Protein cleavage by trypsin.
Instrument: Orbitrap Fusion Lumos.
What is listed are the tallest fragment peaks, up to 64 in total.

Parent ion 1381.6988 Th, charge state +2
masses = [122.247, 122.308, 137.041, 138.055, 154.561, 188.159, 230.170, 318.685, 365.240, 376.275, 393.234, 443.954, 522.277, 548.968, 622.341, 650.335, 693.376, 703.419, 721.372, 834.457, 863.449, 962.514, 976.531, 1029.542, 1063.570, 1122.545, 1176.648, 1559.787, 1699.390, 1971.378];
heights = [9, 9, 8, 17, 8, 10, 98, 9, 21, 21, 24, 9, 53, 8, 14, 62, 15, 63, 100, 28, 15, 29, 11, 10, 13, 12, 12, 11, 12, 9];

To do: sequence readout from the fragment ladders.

The precursor at m/z 1381.6988 with charge 2+ has a neutral mass of 2761.383 Da.

Reading the y ions from the C-terminus, with water plus a proton (19.018) as the start:
y1 376.275: +357.257 = K(+229.16)
y? 703.419: +327.144 = an open gap
y? 863.449: +160.030 = C(+57.02)
y? 976.531: +113.082 = L/I
y? 1063.570: +87.039 = S
y? 1176.648: +113.078 = L/I
What is left from the last y ion to MH+: 1585.74 = an open gap

b ions in order from the N-terminus, measured from a proton (1.007):
b1 393.234: +392.227 = Y with the terminal +229.16
b2 522.277: +129.043 = E
b3 650.335: +128.058 = Q
b4 721.372: +71.037 = A
b5 834.457: +113.085 = L/I
b6 962.514: +128.057 = Q
b7 1122.545: +160.031 = C(+57.02)

Across the two ladders, b 1122.545 to the complement of y 1176.648: 464.20 = an open gap

Result: [+229.1629]-YEQALQC[+57.0215]{464.20}LSLC[+57.0215]{327.144}K[+229.1629], incomplete where a mass is shown. I and L are not distinguished.

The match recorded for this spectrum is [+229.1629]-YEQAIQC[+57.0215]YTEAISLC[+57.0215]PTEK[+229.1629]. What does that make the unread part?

YTEA weighs 464.191, for the gap of 464.20.
PTE weighs 327.143, for the gap of 327.144.
Total: 2761.371 Da calculated, 2761.383 Da from the precursor.

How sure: very strong, 99%
Matched peaks: 230.170 is intact tag; 365.240 is a1; 376.275 is y1; 393.234 is b1; 522.277 is b2; 622.341 is a3; 650.335 is b3; 693.376 is a4; 703.419 is y4; 721.372 is b4; 834.457 is b5; 863.449 is y5; 962.514 is b6; 976.531 is y6; 1063.570 is y7; 1122.545 is b7; 1176.648 is y8